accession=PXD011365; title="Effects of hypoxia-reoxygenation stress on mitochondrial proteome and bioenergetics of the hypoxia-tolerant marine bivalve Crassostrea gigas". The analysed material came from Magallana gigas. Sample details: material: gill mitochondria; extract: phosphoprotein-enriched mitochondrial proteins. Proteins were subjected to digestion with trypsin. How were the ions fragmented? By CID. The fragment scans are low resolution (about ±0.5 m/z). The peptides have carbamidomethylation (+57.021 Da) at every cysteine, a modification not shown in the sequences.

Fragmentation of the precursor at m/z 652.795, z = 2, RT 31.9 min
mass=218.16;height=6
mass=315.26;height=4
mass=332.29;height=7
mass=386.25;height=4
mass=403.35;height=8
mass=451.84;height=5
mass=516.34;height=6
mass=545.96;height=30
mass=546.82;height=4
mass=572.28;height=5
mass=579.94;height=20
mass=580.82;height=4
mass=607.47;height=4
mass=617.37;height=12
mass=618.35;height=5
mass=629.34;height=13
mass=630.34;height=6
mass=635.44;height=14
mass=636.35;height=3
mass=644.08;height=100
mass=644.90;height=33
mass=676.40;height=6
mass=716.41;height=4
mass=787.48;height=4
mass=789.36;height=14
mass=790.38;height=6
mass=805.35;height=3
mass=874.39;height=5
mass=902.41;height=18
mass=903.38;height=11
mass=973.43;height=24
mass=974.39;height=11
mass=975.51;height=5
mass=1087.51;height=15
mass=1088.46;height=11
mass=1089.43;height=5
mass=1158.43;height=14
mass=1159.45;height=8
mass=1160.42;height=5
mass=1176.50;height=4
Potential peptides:
1) [Acetyl]-GDREECIANAK (confidence 0.90)
Mods: acetylation on the N-terminus
Molecular formula: C51H85N17O21S
Calculated mass: 1303.5827 Da
Intensity explained: 77%
Backbone bonds with an ion: 8 of 10
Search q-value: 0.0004
Neutral mass: 1303.575 Da
Assigned peaks:
218.16  y2
315.26  y3-NH3
332.29  y3
386.25  y4-NH3
403.35  y4
451.84  b7^2
516.34  y5
545.96  y9^2
579.94  b10^2
629.34  b5
630.34  b5 13C
644.08  prec-H2O^2
676.40  y6
787.48  y7-H2O
789.36  b6
790.38  b6 13C
805.35  y7
874.39  a7
902.41  b7
903.38  b7 13C
973.43  b8
974.39  b8 13C
1087.51  b9
1088.46  b9 13C
1158.43  b10
1159.45  b10 13C